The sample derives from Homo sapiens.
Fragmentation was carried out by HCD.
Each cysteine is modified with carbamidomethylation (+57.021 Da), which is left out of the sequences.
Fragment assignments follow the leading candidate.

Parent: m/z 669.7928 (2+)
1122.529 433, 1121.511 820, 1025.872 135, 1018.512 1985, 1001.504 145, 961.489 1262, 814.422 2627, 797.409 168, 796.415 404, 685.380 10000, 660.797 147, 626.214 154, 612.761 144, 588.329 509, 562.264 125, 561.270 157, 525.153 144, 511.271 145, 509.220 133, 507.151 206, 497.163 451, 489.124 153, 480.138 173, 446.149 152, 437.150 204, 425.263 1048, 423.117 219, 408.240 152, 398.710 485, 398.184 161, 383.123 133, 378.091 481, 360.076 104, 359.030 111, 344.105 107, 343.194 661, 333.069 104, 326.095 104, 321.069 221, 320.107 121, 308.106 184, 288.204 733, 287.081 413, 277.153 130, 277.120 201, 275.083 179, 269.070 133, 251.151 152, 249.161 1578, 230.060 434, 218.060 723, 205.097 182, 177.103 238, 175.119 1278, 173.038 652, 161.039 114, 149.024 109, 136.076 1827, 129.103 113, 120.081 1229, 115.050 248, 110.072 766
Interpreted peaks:
175.119,y1 +R
288.204,y2 +I
425.263,y3 +H
588.329,y4 +Y
685.380,y5 +P
343.194,y5²⁺
814.422,y6 +E
961.489,y7 +F
1018.512,y8 +G
321.069,b2 +CC
378.091,b3 +G
408.240,y3-NH3
796.415,y6-H2O
398.710,y6-H2O²⁺
360.076,b3-H2O
507.151,b4-H2O
177.103,int. GF-CO
205.097,int. GF
218.060,int. CG
251.151,int. HI
277.120,int. FE
398.184,int. PYH
511.271,int. PYHI
110.072,immonium H
120.081,immonium F
136.076,immonium Y
Proposed peptides: {"CCGFEPYHIR": 0.99}
Elemental formula: C58H83N17O16S2; Observed mass: 1337.571 Da; Order not fixed by the main ion series: none